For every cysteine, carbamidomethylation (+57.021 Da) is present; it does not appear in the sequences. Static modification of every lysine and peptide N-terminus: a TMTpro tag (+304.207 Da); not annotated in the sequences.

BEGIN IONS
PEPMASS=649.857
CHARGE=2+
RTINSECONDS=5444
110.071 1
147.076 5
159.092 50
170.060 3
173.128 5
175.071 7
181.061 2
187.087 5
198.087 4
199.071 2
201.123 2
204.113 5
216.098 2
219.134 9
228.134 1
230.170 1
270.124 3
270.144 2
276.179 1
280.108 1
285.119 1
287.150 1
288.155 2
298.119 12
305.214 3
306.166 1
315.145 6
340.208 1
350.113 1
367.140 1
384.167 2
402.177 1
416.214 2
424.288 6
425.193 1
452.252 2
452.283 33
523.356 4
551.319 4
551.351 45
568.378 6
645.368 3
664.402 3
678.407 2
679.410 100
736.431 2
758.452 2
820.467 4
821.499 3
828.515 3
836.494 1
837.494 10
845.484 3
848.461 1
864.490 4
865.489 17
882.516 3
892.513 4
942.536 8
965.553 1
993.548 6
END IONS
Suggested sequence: FVQWQSSI
Conf.: very high, 99%
Close rivals: nothing close
Modified residues: only the fixed ones
Calculated mass: 1297.6991 Da
Cleavages seen: 6 of 7
Source protein: Protein tweety homolog 1 (Ttyh1, P0C5X8)
Precursor neutral mass: 1297.699 Da
Order taken from the database: S7-I8
Explained peaks:
mz,ion
147.076,internal SS-CO
159.092,W immonium
175.071,internal SS
198.087,internal QS-H2O
201.123,y2-H2O+
216.098,internal QS
219.134,y2+
228.134,internal VQ
287.150,internal QW-CO
288.155,y3-H2O+
305.214,cleaved tag
306.166,y3+
315.145,internal QW
384.167,internal WQS-H2O
402.177,internal WQS
416.214,y4-H2O+
424.288,a1+
452.283,b1+
523.356,a2+
551.351,b2+
679.410,b3+
837.494,a4+
848.461,b4-NH3+
865.489,b4+
965.553,a5+
993.548,b5+

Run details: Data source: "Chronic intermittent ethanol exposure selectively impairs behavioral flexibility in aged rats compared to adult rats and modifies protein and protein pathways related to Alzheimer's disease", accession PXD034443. Sample organism: Rattus norvegicus. Sample conditions: material: hippocampus; time: aged (70 weeks old at start); tmt mix: ethanol gavage and water gavage rats; fraction: 13. The proteins underwent trypsin digestion. Measurements were performed with Q Exactive HF as the instrument.